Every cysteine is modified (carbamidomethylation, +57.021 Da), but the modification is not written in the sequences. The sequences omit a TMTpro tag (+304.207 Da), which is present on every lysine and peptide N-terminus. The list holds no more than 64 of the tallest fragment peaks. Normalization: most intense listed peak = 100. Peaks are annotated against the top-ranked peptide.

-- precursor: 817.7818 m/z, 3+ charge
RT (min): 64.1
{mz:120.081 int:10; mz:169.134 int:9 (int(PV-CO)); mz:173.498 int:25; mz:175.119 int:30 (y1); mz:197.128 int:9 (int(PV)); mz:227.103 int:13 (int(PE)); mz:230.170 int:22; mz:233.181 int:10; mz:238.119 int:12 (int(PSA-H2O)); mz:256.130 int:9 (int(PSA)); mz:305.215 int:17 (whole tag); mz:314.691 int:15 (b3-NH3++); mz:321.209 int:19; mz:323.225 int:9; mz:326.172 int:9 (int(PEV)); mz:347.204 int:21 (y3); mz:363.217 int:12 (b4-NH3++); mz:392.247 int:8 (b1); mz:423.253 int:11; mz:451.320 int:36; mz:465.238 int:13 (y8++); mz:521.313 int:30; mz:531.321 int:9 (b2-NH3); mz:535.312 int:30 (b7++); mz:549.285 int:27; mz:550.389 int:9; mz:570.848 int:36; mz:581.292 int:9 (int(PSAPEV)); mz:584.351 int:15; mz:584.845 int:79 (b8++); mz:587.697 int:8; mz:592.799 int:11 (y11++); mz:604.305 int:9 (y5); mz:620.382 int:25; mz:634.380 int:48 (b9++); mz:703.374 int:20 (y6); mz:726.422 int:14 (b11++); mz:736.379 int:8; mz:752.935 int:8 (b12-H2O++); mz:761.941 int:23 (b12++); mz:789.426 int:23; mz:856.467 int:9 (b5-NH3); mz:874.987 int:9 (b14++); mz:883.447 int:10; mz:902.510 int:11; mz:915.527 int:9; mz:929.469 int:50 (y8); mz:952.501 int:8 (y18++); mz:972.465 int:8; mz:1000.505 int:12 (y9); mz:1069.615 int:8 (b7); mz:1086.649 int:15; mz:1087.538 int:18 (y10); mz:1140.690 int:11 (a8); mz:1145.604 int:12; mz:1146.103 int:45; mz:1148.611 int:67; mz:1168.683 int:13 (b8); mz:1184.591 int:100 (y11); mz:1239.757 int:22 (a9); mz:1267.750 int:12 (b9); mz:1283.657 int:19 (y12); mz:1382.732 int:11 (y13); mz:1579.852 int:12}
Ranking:
#1 SRPPMPVVVPSAPEVQEATR, 0.99
Molecular formula: C101[13C]7H180N28[15N]2O32S | Precursor mass error: -1.7 ppm | Organism: Rattus norvegicus | Measured neutral mass: 2450.324 Da

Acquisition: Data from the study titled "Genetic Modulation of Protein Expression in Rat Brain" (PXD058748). The analysed material came from Rattus norvegicus. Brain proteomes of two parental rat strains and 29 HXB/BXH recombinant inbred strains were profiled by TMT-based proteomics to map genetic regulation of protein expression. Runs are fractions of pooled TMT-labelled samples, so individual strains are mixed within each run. Sample details: material: whole brain. Proteolytic enzyme: trypsin. Mass spectrometer Orbitrap Fusion, fragmentation HCD.